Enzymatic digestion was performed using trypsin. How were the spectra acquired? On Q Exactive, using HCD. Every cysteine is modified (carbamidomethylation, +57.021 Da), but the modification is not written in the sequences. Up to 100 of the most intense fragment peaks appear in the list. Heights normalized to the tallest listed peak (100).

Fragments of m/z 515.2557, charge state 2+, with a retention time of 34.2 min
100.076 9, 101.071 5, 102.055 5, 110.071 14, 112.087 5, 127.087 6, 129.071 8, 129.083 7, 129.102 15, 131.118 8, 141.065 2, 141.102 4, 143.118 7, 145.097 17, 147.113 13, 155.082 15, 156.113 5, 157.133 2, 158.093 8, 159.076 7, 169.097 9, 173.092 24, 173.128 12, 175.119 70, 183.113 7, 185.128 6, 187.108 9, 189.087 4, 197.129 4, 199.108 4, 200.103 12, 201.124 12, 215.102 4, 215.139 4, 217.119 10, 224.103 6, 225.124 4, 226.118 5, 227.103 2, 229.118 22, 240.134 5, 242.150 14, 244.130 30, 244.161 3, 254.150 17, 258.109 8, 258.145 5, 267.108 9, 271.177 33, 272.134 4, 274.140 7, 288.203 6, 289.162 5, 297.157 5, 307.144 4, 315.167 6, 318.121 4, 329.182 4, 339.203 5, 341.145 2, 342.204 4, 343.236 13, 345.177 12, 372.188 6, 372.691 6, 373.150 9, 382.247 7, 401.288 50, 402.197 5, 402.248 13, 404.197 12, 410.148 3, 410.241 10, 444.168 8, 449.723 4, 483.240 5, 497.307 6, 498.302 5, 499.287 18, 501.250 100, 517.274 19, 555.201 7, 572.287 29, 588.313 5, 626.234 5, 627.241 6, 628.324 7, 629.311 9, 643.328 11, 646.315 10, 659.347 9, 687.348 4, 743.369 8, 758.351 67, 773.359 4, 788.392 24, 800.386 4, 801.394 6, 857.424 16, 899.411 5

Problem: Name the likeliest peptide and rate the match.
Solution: ATVDAAPPCK, very strong, 99%

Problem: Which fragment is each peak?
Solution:
129.10	y1-H2O
145.10	a2
147.11	y1
155.08	b2-H2O
173.09	b2
240.13	internal AAP
254.15	b3-H2O
258.11	internal DAA
307.14	y2
404.20	y3
483.24	y4-H2O
501.25	y4
572.29	y5
643.33	y6
758.35	y7
857.42	y8

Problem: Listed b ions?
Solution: b2.